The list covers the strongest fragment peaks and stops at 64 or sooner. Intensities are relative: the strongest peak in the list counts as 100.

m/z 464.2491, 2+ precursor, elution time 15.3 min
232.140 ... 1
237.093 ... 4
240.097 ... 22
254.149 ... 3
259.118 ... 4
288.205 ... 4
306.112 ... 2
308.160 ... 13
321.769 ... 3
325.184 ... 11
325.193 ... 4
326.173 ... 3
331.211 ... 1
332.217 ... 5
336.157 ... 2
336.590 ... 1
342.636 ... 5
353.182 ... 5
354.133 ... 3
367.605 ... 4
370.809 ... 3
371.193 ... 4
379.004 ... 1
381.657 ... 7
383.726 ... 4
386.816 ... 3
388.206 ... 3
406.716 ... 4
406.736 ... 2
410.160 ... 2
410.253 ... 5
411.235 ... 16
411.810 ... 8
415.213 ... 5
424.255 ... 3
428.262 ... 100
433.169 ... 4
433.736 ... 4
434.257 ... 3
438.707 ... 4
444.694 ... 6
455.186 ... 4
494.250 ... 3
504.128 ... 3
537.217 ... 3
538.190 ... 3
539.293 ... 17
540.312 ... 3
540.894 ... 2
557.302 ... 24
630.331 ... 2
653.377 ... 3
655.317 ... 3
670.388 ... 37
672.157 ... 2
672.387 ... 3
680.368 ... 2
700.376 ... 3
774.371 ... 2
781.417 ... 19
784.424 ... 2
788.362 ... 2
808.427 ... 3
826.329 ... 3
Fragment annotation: y4 (428.262); y6 (670.388); y5 (557.302); b2-H2O (240.097); y7-NH3 (781.417); y5-H2O (539.293); y4-NH3 (411.235); internal-EPV-H2O (308.160); y4-H2O (410.253); b3-H2O (353.182); b3 (371.193); internal-EPV (326.173); internal-PVG (254.149); y3 (331.211); y2 (232.140)
Leading candidate: EQLEPVGR (prob. 0.99)
Chemical formula: C39H66N12O14 | Theoretical neutral mass: 926.4821 Da | Precursor error: +1.6 ppm | Explained intensity: 61% | Cleavages seen: 5 of 7 | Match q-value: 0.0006 | Protein match: Tetratricopeptide repeat family protein (CCNA_01479, A0A0H3C7F9) | Protein positions: 232-239

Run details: Organism(s): Caulobacter vibrioides NA1000. Sample details: strain: NA1000; medium: PYE. The proteins had been digested by trypsin. The mass spectrometer used for acquisition was timsTOF Pro.